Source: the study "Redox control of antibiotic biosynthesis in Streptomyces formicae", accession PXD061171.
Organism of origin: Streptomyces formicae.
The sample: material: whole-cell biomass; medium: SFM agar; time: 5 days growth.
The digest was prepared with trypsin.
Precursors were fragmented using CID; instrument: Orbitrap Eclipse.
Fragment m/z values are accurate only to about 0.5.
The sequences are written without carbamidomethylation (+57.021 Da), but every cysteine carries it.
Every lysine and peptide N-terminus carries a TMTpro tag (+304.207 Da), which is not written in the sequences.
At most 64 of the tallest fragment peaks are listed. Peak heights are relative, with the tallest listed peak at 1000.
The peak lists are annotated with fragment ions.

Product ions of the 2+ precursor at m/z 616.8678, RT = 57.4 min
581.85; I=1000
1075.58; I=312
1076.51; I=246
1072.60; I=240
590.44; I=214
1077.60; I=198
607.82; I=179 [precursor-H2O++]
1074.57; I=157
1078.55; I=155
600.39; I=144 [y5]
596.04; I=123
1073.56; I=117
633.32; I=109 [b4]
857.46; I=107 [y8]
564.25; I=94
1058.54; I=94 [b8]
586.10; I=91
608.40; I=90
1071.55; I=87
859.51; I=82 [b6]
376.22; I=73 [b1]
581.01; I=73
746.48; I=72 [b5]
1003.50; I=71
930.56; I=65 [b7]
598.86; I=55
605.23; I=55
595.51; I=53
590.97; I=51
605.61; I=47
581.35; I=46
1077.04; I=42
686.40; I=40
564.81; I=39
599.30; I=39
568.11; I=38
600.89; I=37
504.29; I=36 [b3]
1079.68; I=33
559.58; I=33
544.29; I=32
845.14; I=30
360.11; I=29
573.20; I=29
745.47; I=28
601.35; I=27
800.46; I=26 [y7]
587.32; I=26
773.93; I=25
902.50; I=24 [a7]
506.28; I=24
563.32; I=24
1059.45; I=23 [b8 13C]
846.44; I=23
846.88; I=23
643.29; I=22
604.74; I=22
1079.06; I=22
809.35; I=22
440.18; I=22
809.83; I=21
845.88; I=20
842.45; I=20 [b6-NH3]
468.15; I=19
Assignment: AGAELLAQR
Match probability: 0.90
Mods: only the fixed ones
Molecular formula: C47[13C]7H94N14[15N]2O16
From protein: DNA replication and repair protein RecF (recF, A0A291QC93)
Residues the ladder does not order: none